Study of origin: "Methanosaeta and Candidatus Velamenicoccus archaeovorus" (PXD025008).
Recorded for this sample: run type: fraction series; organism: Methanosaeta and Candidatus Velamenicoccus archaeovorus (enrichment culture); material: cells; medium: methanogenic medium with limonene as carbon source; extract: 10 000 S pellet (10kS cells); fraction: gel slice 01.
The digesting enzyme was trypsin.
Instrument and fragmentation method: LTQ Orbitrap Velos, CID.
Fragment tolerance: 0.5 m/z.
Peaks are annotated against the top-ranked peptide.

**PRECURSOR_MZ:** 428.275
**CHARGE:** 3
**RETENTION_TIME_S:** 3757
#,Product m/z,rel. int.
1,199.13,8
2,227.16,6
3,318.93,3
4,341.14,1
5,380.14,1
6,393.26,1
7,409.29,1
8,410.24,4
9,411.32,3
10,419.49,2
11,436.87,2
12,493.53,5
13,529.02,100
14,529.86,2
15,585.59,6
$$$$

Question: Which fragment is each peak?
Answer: {"493.53": "y8(2+)", "529.02": "y9(2+)", "585.59": "y10(2+)", "227.16": "b2", "199.13": "a2"}

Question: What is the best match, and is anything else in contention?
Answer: LIALLVDLEKR (prob. 0.99)

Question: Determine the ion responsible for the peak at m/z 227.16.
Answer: Identity of m/z 227.16: b2 - the first 2 residues (LI), charge 1+.

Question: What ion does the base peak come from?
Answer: Peak at m/z 529.02, assigned y9(2+): the last 9 residues (ALLVDLEKR), charge 2+.

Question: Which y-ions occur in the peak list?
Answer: y8, y9 and y10.

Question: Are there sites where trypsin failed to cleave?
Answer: Missed sites: 1, after K10.